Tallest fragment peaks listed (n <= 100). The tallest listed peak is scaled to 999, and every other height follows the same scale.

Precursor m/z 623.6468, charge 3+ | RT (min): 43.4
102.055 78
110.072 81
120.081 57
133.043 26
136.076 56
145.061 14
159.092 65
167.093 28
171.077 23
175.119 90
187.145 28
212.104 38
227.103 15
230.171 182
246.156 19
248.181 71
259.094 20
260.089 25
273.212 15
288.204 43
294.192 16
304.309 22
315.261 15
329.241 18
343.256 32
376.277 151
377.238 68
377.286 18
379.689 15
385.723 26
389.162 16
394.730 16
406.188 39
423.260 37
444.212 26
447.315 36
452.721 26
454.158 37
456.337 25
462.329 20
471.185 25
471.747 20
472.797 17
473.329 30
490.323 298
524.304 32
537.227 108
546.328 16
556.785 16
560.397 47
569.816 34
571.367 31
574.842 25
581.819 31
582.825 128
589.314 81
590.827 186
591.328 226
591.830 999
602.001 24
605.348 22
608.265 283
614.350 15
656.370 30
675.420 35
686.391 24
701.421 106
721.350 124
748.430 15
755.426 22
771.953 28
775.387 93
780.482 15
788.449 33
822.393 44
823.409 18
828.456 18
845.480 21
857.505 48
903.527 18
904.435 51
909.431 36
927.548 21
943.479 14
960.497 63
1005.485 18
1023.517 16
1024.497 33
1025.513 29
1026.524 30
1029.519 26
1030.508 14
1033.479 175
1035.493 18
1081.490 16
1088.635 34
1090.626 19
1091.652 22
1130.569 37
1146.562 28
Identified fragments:
175.119 → y1 +R
246.156 → y2 +A
406.188 → y3 +C(cam)
537.227 → y4 +M
608.265 → y5 +A
721.350 → y6 +L
822.393 → y7 +T
909.431 → y8 +S
1081.490 → y10 +GD
377.238 → b1 +(tmt)-F
490.323 → b2 +L
701.421 → b4 +PN
788.449 → b5 +S
845.480 → b6 +G
960.497 → b7 +D
389.162 → y3-NH3
828.456 → b6-NH3
943.479 → b7-NH3
1029.519 → b8-H2O
1030.508 → b8-NH3
1130.569 → b9-H2O
462.329 → a2
260.089 → int(SGD)
471.185 → int(PNSGD)
120.081 → F immonium
133.043 → C(cam) immonium
230.171 → whole tag
Possible peptides: {"(tmt)-FLPNSGDSTLAMC(cam)AR": "99%"}
Modified residues: a TMT 6/10/11-plex tag on the N-terminus and carbamidomethylation on C13; Molecular formula: C76[13C]4H130N21[15N]O25S2; Share of listed intensity explained: 32%; Backbone bonds with an ion: 13 of 14; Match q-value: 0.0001; Residues the ladder does not order: P3-N4
Likely also present: (tmt)-K(tmt)EEVFGYLAK(tmt) (3+), giving y1 376.277, y2 447.315, y3 560.397, y5 780.482, y6 927.548, b5 1091.652

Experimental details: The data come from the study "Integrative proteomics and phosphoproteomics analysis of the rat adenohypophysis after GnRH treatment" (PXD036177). The sample originates from Rattus norvegicus. The sample: material: adenohypophysis; multiplexed conditions: negative control and GnRH (gonadorelin) treated. Peptides were generated by digestion with trypsin. Fragmentation: HCD; instrument: Q Exactive HF.